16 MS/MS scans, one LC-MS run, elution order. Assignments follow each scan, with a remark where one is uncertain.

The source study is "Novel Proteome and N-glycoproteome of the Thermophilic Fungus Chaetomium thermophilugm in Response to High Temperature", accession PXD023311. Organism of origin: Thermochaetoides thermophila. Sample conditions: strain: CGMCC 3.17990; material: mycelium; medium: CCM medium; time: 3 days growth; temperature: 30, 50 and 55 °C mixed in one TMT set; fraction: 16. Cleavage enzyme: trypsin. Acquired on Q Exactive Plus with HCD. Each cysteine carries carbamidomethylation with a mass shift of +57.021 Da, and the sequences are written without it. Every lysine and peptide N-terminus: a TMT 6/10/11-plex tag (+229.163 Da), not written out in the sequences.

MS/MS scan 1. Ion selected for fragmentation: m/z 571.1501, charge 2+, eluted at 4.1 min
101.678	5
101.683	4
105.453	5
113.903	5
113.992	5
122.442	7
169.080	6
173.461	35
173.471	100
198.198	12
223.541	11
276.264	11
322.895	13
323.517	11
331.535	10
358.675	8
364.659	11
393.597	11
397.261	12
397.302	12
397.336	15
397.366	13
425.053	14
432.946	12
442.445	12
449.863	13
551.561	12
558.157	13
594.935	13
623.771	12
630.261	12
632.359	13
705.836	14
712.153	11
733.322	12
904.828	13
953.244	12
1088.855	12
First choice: no reliable match

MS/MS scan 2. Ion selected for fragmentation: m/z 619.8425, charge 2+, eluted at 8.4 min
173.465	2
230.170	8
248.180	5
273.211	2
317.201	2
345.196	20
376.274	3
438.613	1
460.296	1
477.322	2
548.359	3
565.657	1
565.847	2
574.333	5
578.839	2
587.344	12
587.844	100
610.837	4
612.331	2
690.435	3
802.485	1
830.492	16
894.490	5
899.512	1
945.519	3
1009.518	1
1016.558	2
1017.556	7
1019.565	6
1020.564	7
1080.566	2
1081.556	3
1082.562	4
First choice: not identified

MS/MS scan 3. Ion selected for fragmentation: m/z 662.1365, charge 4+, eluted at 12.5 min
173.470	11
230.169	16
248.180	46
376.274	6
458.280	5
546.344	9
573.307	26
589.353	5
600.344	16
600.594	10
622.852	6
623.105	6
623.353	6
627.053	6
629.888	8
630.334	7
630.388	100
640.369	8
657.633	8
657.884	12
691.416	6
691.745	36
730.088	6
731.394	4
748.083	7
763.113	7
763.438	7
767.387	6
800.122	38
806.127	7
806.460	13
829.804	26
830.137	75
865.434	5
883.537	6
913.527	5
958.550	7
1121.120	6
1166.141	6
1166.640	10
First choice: not identified

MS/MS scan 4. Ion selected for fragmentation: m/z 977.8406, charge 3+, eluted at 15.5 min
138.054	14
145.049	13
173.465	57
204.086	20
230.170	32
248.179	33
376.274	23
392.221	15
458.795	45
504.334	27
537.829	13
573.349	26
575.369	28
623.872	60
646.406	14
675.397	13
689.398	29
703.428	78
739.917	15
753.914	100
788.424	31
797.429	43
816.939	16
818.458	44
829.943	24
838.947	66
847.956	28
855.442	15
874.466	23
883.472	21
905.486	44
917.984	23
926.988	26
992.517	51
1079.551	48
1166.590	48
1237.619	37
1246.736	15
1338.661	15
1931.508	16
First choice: no reliable match

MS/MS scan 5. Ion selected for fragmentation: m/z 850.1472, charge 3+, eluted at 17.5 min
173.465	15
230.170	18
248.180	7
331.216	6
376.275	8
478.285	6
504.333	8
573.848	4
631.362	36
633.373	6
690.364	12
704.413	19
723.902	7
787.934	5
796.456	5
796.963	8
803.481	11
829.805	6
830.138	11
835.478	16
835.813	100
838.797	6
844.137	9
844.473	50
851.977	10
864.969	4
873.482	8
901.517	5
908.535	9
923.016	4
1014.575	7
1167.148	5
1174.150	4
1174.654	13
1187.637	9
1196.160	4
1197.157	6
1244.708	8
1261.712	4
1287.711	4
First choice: no peptide assigned

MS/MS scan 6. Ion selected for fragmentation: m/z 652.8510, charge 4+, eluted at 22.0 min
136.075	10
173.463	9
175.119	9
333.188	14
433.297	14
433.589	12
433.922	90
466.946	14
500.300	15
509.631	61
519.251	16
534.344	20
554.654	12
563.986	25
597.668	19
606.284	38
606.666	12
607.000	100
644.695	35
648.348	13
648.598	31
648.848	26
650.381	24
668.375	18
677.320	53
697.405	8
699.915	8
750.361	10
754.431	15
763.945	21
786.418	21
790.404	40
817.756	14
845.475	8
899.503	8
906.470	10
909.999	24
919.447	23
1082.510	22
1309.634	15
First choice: no peptide assigned
Some peaks fit a peptide that may have been co-isolated: SDPLSGISSEGYTGK, 3+, precursor 652.68. Ions: 433.297 [y2], 534.344 [y3], 697.405 [y4], 754.431 [y5], 786.418 [b6], 899.503 [b7]

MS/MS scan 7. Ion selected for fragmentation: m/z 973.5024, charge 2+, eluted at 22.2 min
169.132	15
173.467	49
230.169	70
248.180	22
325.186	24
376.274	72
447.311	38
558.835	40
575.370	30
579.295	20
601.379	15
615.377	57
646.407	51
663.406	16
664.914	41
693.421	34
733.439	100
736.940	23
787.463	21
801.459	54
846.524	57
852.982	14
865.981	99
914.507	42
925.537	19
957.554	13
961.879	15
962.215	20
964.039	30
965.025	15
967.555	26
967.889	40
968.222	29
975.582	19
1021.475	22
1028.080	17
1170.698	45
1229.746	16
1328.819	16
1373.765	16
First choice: unidentified

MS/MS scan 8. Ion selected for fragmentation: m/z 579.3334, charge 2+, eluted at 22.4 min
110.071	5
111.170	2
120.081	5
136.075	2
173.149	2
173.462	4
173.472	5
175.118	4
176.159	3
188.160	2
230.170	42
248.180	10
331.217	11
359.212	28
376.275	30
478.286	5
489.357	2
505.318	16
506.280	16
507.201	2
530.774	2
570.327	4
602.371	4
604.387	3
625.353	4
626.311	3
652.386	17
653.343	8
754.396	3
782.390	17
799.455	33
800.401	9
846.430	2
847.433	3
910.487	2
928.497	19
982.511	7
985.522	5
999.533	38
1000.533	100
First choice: no reliable match

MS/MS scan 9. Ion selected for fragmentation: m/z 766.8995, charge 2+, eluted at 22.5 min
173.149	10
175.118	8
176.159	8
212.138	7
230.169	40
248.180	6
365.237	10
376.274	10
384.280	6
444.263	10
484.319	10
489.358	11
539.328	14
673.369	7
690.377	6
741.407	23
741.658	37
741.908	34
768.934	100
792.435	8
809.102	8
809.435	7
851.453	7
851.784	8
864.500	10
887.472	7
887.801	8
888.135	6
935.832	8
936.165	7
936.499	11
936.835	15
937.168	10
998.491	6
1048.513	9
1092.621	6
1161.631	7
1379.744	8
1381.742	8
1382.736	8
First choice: unknown

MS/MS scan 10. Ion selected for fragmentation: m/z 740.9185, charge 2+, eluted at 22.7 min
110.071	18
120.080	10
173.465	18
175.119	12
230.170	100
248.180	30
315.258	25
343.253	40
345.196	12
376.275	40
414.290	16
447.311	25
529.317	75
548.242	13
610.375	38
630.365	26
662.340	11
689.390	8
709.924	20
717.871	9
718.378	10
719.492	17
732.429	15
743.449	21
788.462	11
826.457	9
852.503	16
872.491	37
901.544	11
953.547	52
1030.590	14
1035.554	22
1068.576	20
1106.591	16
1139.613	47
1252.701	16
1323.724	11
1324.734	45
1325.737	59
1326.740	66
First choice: no reliable match

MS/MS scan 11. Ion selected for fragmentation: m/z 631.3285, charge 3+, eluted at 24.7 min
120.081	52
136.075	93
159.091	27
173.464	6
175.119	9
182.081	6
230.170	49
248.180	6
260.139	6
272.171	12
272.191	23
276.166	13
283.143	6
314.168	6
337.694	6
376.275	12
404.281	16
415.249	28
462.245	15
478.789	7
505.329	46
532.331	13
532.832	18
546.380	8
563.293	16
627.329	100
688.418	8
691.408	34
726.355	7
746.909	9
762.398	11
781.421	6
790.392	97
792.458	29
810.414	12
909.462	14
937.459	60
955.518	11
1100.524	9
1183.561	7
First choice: none found

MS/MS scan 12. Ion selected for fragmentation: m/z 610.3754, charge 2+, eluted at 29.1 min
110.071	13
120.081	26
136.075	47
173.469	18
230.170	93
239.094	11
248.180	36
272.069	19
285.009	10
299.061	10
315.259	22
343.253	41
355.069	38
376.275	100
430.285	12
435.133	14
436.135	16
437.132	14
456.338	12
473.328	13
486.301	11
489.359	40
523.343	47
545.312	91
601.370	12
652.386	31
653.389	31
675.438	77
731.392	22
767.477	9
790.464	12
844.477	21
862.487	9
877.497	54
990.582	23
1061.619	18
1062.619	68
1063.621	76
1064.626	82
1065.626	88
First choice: unassigned

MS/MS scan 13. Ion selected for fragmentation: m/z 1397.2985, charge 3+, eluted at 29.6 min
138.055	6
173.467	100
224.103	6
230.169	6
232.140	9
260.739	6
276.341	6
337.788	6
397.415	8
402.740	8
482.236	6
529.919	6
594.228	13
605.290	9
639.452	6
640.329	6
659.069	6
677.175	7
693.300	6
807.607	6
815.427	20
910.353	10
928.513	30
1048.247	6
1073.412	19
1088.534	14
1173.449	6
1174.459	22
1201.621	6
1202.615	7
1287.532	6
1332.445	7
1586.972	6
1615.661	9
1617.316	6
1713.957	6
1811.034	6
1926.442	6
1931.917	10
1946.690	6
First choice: TNCPIICLQTTVGSPIDNSCDPETLTYGCVCSDGR, 90%
Monoisotopic mass: 4188.8733 Da; Precursor mass error: +0.1 ppm
Peak assignments: 232.140 [y2], 594.228 [y5], 693.300 [y6], 910.353 [y8], 1073.412 [y9], 1174.459 [y10], 1287.532 [y11], 605.290 [b3], 815.427 [b5], 928.513 [b6], 1088.534 [b7], 1201.621 [b8], 230.169 [whole tag], 1202.615 [b8 iso1]

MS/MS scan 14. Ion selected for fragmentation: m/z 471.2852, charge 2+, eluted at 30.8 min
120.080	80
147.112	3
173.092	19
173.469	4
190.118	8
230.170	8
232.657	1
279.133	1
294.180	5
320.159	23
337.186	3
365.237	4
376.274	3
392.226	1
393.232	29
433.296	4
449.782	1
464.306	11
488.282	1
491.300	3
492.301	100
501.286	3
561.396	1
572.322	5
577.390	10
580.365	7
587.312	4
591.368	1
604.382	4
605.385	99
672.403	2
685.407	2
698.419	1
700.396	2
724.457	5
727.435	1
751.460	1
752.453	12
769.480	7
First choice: no peptide assigned

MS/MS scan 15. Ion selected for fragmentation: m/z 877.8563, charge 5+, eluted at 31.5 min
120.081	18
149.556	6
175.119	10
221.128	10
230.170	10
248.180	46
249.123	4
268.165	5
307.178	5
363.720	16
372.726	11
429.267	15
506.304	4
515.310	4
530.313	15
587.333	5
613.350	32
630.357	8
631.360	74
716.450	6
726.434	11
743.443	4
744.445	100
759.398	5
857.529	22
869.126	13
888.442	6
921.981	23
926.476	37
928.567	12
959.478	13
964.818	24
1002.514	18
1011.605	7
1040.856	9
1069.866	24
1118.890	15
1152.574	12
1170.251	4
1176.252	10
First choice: no confident match

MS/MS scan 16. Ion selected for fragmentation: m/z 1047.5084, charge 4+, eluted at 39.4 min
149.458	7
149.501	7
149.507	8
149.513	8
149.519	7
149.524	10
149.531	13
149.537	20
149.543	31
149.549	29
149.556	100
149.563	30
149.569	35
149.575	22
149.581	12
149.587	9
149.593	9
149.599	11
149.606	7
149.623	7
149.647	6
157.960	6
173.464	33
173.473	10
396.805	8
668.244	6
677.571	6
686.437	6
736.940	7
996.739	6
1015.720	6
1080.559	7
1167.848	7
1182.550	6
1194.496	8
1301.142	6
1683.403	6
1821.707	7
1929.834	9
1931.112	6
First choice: no reliable match